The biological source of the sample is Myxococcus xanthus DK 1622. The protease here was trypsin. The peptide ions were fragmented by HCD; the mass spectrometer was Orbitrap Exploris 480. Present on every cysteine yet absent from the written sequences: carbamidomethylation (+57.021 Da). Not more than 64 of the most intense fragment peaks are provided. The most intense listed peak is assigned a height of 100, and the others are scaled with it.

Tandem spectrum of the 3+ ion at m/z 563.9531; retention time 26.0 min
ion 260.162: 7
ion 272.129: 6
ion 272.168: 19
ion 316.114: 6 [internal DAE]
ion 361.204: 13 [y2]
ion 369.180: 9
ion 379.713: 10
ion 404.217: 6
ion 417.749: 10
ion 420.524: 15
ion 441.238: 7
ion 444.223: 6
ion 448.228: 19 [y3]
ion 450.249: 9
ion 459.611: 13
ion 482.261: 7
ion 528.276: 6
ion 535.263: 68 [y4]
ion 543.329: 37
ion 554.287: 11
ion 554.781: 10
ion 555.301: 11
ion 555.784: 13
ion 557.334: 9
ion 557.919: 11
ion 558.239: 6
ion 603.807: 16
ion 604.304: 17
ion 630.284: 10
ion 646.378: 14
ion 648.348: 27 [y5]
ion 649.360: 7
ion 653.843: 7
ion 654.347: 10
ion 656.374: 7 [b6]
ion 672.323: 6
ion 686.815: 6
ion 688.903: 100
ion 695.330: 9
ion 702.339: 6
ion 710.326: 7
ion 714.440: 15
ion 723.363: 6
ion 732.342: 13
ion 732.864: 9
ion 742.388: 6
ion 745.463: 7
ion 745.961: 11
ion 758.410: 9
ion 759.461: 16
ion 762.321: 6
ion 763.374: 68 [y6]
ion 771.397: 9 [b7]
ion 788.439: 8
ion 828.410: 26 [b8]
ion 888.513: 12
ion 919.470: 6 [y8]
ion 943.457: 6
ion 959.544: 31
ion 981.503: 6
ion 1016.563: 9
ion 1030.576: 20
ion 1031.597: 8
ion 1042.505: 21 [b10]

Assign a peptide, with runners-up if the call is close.
VKDAELDGVDLSSWR (0.99)